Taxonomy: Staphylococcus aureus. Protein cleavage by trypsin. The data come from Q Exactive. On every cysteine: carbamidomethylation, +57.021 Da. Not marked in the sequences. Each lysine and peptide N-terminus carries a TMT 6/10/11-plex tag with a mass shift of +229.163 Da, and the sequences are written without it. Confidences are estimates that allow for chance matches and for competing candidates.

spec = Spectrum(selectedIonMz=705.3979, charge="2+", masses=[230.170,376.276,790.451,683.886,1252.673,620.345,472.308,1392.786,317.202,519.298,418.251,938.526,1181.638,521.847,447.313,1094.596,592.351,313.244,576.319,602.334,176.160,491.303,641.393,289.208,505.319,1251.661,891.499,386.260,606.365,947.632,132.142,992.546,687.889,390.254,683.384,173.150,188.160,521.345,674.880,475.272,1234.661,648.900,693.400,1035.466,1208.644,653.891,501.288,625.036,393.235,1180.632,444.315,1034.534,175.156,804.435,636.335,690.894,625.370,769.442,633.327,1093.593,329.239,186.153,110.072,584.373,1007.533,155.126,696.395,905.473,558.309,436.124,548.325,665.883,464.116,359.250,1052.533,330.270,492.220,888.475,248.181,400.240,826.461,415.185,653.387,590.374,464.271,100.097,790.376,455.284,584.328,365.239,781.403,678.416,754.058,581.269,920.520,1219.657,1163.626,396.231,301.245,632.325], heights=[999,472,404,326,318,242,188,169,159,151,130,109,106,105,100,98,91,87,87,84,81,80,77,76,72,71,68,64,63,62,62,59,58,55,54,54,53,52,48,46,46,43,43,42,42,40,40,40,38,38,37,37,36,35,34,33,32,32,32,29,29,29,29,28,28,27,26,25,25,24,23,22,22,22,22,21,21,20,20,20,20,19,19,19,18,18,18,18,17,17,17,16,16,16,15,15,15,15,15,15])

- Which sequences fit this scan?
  {"STTTPSTEK": 0.99}

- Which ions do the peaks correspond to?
  intact tag 230.17, y1 376.28, y5 790.45, b4 620.35, b1 317.20, b3 519.30, b2 418.25, a4 592.35, b4-H2O 602.33, a3 491.30, a1 289.21, y2 505.32, y6 891.50, y3 606.37, y7 992.55, a2 390.25, y4 693.40, b3-H2O 501.29, b6 804.44, y8 1093.59, precursor-H2O^2 696.40, b7 905.47, y1-NH3 359.25, b2-H2O 400.24, internal PSTE 415.19

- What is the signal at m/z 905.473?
  m/z 905.473, ion b7, the first 7 residues (STTTPST), charge 1+.

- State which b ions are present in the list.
  b1, b2, b3, b4, b6 and b7.

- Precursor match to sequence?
  Theory gives m/z 705.3980; the error is then -0.2 ppm.